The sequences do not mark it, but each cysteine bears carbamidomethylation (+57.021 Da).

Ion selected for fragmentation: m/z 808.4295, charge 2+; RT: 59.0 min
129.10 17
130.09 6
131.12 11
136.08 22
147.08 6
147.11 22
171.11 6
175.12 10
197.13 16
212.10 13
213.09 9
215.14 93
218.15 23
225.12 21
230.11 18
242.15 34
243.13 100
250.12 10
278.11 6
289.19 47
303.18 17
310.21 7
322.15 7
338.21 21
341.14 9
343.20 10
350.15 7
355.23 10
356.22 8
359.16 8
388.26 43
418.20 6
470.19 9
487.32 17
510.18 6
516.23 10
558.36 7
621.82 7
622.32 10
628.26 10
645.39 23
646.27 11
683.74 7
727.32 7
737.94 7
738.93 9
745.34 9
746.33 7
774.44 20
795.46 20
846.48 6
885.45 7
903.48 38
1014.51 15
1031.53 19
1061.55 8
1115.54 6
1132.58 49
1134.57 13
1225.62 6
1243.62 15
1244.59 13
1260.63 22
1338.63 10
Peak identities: 129.10: y1-H2O; 130.09: y1-NH3; 147.11: y1; 171.11: internal AV; 212.10: internal QT-H2O; 215.14: a2; 218.15: y2; 225.12: b2-H2O; 230.11: internal QT; 242.15: internal LQ; 243.13: b2; 289.19: y3; 338.21: b3-H2O; 343.20: internal LQT; 355.23: internal LLQ; 356.22: b3; 359.16: internal TQE; 388.26: y4; 487.32: y5; 558.36: y6; 621.82: y12-H2O++; 622.32: y12-H2O++ iso1; 645.39: y7; 774.44: y8; 903.48: y9; 1014.51: y10-NH3; 1031.53: y10; 1132.58: y11; 1243.62: y12-NH3; 1260.63: y12
Matches:
* ELLQTQEESAVVAAK - 99%
Modified residues: none
Error: -1.2 ppm
Intensity explained: 70%
Order taken from the database: E1-L2

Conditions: Organism(s): Arabidopsis thaliana. The sample: genotype: PRR9:PRR9-GFP transgenic; material: seedlings; treatment: blue light 40 µmol m-2 s-1; time: 5 h blue light from ZT0 (ZT5); medium: MS medium with 3% sucrose; extract: GFP-Trap immunoprecipitation of PRR9-GFP, on-bead trypsin digest. Protease: trypsin. Mass spectrometer: Orbitrap Fusion Lumos. Fragmentation method: HCD.